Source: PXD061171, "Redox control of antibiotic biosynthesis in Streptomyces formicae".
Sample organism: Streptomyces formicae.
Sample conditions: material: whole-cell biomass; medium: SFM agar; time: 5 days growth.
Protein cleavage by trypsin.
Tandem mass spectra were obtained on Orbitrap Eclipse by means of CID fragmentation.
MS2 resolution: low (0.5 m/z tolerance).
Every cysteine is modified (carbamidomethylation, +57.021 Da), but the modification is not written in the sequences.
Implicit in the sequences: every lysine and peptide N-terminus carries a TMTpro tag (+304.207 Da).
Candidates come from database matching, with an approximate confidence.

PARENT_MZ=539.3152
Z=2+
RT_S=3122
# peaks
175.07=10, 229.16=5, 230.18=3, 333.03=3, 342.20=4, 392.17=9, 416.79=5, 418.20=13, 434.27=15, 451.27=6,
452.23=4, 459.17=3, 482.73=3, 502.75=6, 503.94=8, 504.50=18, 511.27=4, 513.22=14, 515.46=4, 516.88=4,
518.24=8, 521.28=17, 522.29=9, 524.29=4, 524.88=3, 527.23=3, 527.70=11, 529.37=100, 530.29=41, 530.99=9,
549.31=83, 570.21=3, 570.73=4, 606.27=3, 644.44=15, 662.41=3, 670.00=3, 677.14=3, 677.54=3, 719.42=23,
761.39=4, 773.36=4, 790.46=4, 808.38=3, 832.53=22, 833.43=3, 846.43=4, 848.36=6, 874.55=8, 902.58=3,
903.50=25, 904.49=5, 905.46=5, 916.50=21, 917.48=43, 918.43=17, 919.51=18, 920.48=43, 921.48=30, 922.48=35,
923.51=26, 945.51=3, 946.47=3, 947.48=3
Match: EDGLLAR
Conf.: 99%
PTMs: only the fixed ones; Elemental formula: C40[13C]7H81N11[15N]2O15; Mass error: +0.7 ppm; Bonds covered: 6 of 6; Precursor neutral mass: 1076.616 Da
Ion assignments: y(1) = 175.07; y(2)-NH3 = 229.16; y(3)-NH3 = 342.20; b(1) = 434.27; a(2) = 521.28; y(5) = 529.37; b(2) = 549.31; b(3) = 606.27; y(6) = 644.44; b(4) = 719.42; b(5) = 832.53; b(5) iso1 = 833.43; b(6) = 903.50; b(6) iso1 = 904.49